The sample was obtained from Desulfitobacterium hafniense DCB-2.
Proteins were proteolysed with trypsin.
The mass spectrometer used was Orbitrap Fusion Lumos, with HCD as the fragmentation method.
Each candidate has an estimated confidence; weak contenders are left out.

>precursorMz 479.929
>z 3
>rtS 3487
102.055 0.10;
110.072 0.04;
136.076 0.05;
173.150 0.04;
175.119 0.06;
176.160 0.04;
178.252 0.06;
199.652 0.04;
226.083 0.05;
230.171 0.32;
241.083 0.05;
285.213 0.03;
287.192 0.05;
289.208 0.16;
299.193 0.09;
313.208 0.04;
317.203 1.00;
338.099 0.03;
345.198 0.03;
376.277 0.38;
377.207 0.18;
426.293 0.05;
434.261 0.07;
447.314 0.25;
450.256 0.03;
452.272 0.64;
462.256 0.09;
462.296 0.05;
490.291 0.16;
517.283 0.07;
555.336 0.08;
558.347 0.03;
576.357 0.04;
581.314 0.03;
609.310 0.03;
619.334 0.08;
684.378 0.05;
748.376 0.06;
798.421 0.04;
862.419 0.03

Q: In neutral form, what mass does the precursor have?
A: The expression (m/z − 1.00728) × 3 evaluates to 1436.765 Da.

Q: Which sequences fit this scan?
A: (tmt)-M(ox)IEENEAK(tmt) (confident, 99%)

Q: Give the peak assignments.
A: 376.277 = y1 | 230.171 = whole tag | 447.314 = y2 | 377.207 = b1 | 490.291 = b2 | 102.055 = Imm-E | 555.336 = b3-CH4SO | 619.334 = b3 | 748.376 = b4 | 426.293 = b2-CH4SO | 462.296 = a2 | 684.378 = b4-CH4SO | 798.421 = b5-CH4SO | 576.357 = y3 | 558.347 = y3-H2O | 862.419 = b5

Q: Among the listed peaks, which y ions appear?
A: y1, y2 and y3.